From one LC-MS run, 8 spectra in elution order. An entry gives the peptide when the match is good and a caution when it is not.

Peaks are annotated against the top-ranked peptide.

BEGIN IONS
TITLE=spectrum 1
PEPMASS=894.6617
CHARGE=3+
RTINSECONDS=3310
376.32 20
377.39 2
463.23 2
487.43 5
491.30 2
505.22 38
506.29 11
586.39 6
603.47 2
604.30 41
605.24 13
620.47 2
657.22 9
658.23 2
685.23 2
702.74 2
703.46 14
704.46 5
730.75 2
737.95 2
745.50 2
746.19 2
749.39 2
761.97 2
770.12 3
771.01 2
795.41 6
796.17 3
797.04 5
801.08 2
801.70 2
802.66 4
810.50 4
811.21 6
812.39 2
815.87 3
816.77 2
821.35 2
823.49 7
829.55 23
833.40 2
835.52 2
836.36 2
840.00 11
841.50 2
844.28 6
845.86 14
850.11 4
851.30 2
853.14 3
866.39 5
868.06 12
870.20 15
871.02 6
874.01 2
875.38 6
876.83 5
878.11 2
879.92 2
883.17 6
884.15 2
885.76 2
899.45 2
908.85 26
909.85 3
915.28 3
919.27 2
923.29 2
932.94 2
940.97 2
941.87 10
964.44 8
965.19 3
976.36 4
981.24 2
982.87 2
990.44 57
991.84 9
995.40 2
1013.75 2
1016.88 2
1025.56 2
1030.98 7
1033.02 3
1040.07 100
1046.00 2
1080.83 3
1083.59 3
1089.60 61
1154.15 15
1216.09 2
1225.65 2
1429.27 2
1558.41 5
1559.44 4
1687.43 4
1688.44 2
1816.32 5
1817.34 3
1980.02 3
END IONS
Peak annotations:
- y1, 376.32
- y1 M+1, 377.39
- y2, 505.22
- y2 M+1, 506.29
- y3, 604.30
- y3 M+1, 605.24
- y4, 703.46
- y4 M+1, 704.46
- b10-H3PO4++, 730.75
- b11-H3PO4++, 795.41
- b11++, 844.28
- y5, 866.39
- b12++, 908.85
- b13++, 990.44
- b14++, 1040.07
- y14++, 1083.59
- b15++, 1089.60
- b16++, 1154.15
- b9, 1429.27
- b10, 1558.41
- b10 M+1, 1559.44
- b11, 1687.43
- b11 M+1, 1688.44
- b12, 1816.32
- b12 M+1, 1817.34
Hits:
1) [+229.1629]-TADS[+79.9663]S[+79.9663]S[+79.9663]S[+79.9663]EDEEEYVVEK[+229.1629] - uncertain, 45%
2) [+229.1629]-T[+79.9663]ADSS[+79.9663]S[+79.9663]S[+79.9663]EDEEEYVVEK[+229.1629] - outside chance, 20%
3) [+229.1629]-T[+79.9663]ADS[+79.9663]SS[+79.9663]S[+79.9663]EDEEEYVVEK[+229.1629] - outside chance, 15%
4) [+229.1629]-T[+79.9663]ADS[+79.9663]S[+79.9663]S[+79.9663]SEDEEEYVVEK[+229.1629] - outside chance, 5%
Same sequence; the site is what is uncertain.
Species: Homo sapiens

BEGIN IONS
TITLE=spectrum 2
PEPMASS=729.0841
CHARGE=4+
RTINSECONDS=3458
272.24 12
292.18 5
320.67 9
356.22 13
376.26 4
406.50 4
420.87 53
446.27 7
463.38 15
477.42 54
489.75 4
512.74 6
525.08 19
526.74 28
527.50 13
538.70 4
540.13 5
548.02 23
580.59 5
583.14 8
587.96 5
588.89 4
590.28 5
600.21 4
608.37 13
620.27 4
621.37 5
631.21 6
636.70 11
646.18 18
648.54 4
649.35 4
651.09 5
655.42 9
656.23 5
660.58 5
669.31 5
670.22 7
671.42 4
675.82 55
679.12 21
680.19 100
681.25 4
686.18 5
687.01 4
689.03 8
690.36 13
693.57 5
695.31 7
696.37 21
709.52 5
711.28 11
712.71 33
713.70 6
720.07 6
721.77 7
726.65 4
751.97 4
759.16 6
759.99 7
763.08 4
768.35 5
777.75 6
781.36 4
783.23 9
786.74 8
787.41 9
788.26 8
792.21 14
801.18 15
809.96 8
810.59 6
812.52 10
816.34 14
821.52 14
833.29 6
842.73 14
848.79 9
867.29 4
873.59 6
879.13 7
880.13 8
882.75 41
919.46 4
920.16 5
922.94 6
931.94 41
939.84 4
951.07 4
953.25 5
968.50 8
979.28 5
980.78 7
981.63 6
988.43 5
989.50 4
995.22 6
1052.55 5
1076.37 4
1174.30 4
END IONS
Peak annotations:
- y2, 272.24
- b4++, 320.67
- b5++, 356.22
- b6++, 420.87
- b2, 446.27
- b7++, 477.42
- b10+++, 525.08
- b8++, 526.74
- b9++, 608.37
- y4, 620.27
- b13+++, 646.18
- b15-H3PO4+++, 675.82
- b14+++, 679.12
- b5, 711.28
- y7-H3PO4, 781.36
- b10++, 787.41
- y6, 792.21
- y12-H3PO4++, 801.18
- b11-H3PO4++, 821.52
- y7, 879.13
- y13-H3PO4++, 882.75
- b13++, 968.50
Hits:
1) [+229.1629]-TDHGAEIVYK[+229.1629]S[+79.9663]PVVSGDT[+79.9663]S[+79.9663]PR - favoured, 70%
2) [+229.1629]-TDHGAEIVYK[+229.1629]S[+79.9663]PVVS[+79.9663]GDTS[+79.9663]PR - outside chance, 25%
Same sequence; the site is what is uncertain.
Species: Homo sapiens

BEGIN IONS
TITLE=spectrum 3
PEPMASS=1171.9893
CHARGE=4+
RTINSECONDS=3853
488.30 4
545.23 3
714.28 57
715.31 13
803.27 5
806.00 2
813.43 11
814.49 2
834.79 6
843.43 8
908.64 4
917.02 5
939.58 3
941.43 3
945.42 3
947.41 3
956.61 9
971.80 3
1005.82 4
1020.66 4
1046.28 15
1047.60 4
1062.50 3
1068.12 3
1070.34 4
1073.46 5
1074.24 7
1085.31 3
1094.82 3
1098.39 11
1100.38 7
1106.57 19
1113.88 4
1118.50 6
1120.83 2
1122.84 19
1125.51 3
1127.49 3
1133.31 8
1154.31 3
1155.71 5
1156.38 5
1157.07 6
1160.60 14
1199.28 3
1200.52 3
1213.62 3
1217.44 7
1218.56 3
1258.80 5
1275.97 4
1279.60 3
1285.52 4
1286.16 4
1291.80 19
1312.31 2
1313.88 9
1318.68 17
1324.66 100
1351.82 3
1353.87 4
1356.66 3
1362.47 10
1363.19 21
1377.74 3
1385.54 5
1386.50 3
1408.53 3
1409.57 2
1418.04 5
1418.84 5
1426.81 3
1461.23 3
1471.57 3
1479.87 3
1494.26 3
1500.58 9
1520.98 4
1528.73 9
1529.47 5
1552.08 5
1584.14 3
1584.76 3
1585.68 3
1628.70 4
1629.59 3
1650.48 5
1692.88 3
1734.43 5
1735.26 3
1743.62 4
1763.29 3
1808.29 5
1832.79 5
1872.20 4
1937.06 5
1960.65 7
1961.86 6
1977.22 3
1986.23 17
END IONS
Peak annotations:
- y4, 488.30
- b3, 545.23
- y6, 714.28
- y6 M+1, 715.31
- b5, 803.27
- y7, 813.43
- y7 M+1, 814.49
- y8, 941.43
- b8, 1046.28
- y9, 1070.34
- b9, 1160.60
- b10, 1217.44
- b10 M+1, 1218.56
- y21++ or y22-H3PO4++, 1313.88
- y22++, 1362.47
- y23-H3PO4++, 1377.74
- b12, 1385.54
- b12 M+1, 1386.50
- b25++, 1494.26
- b13, 1500.58
- y25++, 1528.73
- b14, 1628.70
- b14 M+1, 1629.59
- b16, 1832.79
- b31++, 1872.20
- b33-H3PO4++, 1937.06
- b17, 1960.65
- b33++, 1986.23
Hits:
1) [+229.1629]-EADEEGGENGPADQGFQPQEEEEREDS[+79.9663]DTEEQVPEALER via the M+1 peak - favoured, 65%
2) [+229.1629]-EADEEGGENGPADQGFQPQEEEEREDSDT[+79.9663]EEQVPEALER via the M+1 peak - outside chance, 20%
Same sequence; the site is what is uncertain.
Species: Homo sapiens

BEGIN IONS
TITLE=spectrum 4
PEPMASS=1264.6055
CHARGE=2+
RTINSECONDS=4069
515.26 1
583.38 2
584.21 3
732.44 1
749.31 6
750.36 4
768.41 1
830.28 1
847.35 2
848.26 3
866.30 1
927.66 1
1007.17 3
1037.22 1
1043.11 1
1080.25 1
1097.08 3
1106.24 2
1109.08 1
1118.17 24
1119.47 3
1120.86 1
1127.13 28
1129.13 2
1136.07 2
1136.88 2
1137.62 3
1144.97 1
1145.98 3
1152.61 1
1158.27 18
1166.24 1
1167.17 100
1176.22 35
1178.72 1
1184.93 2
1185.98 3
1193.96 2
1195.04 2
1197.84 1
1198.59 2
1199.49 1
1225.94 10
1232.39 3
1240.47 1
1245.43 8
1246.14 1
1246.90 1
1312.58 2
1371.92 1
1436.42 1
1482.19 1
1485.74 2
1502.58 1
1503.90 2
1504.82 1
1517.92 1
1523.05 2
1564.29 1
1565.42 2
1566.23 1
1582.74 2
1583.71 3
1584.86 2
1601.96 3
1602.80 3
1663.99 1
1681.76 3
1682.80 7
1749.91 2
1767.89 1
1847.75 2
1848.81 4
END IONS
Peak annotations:
- y5, 583.38
- b3-H3PO4, 584.21
- y7-H3PO4, 749.31
- y7, 847.35
- b5-H3PO4, 848.26
- b17-H2O++, 1118.17
- b17++, 1127.13
- y13, 1485.74
- b12-H3PO4, 1583.71
- b12-H3PO4 M+1, 1584.86
- b12, 1681.76
- b14-H3PO4, 1847.75
Hits:
1) [+229.1629]-ERS[+79.9663]PS[+79.9663]PLRGNVVPS[+79.9663]PLPTR - favoured, 75%

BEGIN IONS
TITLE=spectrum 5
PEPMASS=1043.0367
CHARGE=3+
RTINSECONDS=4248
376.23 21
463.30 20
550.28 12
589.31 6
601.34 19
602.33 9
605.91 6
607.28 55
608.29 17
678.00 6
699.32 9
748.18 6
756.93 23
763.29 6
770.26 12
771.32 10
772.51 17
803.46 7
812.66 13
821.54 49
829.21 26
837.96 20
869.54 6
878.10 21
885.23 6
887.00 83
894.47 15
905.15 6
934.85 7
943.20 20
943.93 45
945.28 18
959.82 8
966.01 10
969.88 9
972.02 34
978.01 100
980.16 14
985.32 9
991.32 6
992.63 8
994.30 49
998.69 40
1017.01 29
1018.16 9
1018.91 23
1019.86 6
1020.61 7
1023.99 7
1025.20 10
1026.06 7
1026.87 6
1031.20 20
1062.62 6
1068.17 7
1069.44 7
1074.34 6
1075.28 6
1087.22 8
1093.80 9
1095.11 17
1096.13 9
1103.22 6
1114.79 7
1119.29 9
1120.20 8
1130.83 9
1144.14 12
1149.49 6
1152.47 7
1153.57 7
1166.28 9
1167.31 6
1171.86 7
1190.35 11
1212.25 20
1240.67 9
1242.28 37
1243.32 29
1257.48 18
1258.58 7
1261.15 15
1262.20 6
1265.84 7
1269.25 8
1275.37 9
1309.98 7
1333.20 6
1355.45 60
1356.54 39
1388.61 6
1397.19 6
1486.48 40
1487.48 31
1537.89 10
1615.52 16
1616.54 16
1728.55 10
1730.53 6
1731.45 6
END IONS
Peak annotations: none made
Hits: unassigned

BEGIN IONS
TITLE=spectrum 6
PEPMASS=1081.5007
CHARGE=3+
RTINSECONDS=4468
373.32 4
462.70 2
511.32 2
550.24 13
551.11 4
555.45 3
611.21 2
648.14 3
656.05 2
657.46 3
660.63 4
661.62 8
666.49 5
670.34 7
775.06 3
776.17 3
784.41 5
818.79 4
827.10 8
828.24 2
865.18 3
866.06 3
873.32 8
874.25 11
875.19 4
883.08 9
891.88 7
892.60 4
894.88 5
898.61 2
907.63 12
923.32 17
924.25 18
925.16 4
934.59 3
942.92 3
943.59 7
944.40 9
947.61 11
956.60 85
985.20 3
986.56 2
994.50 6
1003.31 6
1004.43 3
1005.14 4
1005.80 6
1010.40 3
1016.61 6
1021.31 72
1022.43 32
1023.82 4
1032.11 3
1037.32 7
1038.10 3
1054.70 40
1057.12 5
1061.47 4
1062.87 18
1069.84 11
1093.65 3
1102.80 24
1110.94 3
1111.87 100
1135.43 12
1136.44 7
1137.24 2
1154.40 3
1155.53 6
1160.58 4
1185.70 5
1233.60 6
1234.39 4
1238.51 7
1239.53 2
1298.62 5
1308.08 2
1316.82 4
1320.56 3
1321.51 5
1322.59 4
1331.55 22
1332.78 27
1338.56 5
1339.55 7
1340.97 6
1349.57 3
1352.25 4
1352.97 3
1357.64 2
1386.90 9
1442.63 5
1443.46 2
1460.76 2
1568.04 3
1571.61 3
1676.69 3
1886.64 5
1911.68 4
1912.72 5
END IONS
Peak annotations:
- b4-H3PO4, 550.24
- b4-H3PO4 M+1, 551.11
- y5, 611.21
- b4, 648.14
- b7-H3PO4, 873.32
- b6, 874.25
- b6 M+1, 875.19
- b15-H2O++, 883.08
- b15++, 891.88
- b16-H3PO4++, 907.63
- y9-H3PO4, 923.32
- y8, 924.25
- y8 M+1, 925.16
- b16-H2O++, 947.61
- b16++, 956.60
- y9-H2O, 1003.31
- y9-H2O M+1, 1004.43
- y9, 1021.31
- y9 M+1, 1022.43
- y10-H3PO4, 1037.32
- b18++, 1054.70
- b19-H3PO4++, 1062.87
- b19-H2O++ or b19-NH3++, 1102.80
- b20-H3PO4++, 1110.94
- b19++, 1111.87
- y10, 1135.43
- b9, 1155.53
- y12-H3PO4, 1233.60
- b10-H2O, 1238.51
- y12, 1331.55
- y25-H3PO4++, 1332.78
- b11-H2O, 1339.55
- b11, 1357.64
- b25-H2O++ or b25-NH3++, 1386.90
- y13-H2O, 1442.63
- y13-H2O M+1, 1443.46
- y14-NH3, 1571.61
Hits:
1) [+229.1629]-HGGS[+79.9663]PQ[+0.9840]PLATTPLSQEPVNPPSEASPT[+79.9663]R - probable, 85%
2) [+229.1629]-HGGS[+79.9663]PQPLATTPLSQ[+0.9840]EPVNPPSEASPT[+79.9663]R - outside chance, 5%
Molecular formula: C130[13C]4H215N36[15N]O52P2
Share of listed intensity explained: 71%
Bond coverage: 10 of 27
Species: Homo sapiens
Order not fixed by the main ion series: H1-S4, P5-Q6, P7-A9, P12-Q15, P17-V18, P21-E23, A24-R28

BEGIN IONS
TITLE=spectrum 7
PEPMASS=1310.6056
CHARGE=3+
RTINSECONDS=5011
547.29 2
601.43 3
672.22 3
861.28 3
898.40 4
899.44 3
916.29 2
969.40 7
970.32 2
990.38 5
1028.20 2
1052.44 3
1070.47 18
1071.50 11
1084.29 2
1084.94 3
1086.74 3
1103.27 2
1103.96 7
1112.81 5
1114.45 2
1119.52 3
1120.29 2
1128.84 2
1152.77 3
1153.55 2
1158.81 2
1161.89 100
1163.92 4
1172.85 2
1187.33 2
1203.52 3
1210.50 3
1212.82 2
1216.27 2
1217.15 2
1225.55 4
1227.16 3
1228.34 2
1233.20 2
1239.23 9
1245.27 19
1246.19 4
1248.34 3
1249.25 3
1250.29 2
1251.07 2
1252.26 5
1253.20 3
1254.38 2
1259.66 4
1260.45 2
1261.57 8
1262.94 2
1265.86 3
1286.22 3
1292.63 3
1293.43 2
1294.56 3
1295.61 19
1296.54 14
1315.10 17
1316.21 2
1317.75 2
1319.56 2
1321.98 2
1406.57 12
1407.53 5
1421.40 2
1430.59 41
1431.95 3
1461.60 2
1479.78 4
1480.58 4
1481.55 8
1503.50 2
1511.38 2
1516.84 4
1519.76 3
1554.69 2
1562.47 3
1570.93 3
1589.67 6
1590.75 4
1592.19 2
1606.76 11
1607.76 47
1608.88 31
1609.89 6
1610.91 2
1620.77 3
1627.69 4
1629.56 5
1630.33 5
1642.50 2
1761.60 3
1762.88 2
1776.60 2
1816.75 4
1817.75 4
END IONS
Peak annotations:
- b3, 601.43
- y8, 861.28
- b6, 898.40
- b6 M+1, 899.44
- b7, 969.40
- b7 M+1, 970.32
- y9, 990.38
- b8-H2O, 1052.44
- b8, 1070.47
- b8 M+1, 1071.50
- y10, 1119.52
- y22++, 1161.89
- b24-H3PO4++, 1292.63
- b10, 1295.61
- b10 M+1, 1296.54
- y12, 1319.56
- y13, 1406.57
- y13 M+1, 1407.53
- y27++, 1430.59
- b12, 1479.78
- y29++, 1516.84
- y14, 1519.76
- y15-NH3, 1589.67
- b28++, 1592.19
- y15, 1606.76
- b29++, 1627.69
- y17, 1816.75
- y17 M+1, 1817.75
Hits:
1) [+229.1629]-IEEAPEATPQPSQ[+0.9840]PGPSS[+79.9663]PISLSAEEENAEGEVSR - outside chance, 30%
2) [+229.1629]-IEEAPEATPQPSQPGPSS[+79.9663]PISLSAEEENAEGEVSR via the M+1 peak - outside chance, 25%
3) [+229.1629]-IEEAPEATPQ[+0.9840]PSQPGPSS[+79.9663]PISLSAEEENAEGEVSR - outside chance, 25%
4) [+229.1629]-IEEAPEATPQPSQPGPS[+79.9663]SPISLSAEEENAEGEVSR via the M+1 peak - outside chance, 5%
Species: Homo sapiens

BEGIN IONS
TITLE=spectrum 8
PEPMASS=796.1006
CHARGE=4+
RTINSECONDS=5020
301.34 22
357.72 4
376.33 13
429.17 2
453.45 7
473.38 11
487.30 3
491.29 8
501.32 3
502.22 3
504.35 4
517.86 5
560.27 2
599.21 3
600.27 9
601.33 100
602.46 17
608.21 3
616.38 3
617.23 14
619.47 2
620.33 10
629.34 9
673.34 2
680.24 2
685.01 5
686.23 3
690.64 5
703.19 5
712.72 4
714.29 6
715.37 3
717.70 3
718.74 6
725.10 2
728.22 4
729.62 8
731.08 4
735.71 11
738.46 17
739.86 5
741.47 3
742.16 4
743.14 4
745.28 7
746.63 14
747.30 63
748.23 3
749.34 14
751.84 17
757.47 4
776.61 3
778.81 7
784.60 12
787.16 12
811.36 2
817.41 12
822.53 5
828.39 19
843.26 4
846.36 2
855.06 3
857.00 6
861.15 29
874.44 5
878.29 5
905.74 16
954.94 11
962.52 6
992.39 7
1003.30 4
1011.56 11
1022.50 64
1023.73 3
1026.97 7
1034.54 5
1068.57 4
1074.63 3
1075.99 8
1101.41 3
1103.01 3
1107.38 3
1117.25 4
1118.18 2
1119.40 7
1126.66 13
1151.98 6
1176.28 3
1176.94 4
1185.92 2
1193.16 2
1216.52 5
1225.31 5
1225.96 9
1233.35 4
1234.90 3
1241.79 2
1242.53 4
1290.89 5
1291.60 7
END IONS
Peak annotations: none made
Hits: unassigned

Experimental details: The origin of the sample is Homo sapiens. The study examines how short (3 h) amino acid withdrawal remodels the phosphoproteome of cytosolic and nuclear fractions of HEK293T cells. Fractionated samples from fed and starved cells were combined by TMT labelling, enriched for phosphopeptides and split into high-pH fractions. Sample details: strain: HEK293T; material: cells; extract: phosphopeptide enrichment (Fe-NTA); fraction: 3. Peptides were generated by digestion with trypsin. Fragment spectra were generated by CID and measured on Orbitrap Fusion Lumos. Expect fragment mass errors of up to 0.5 m/z.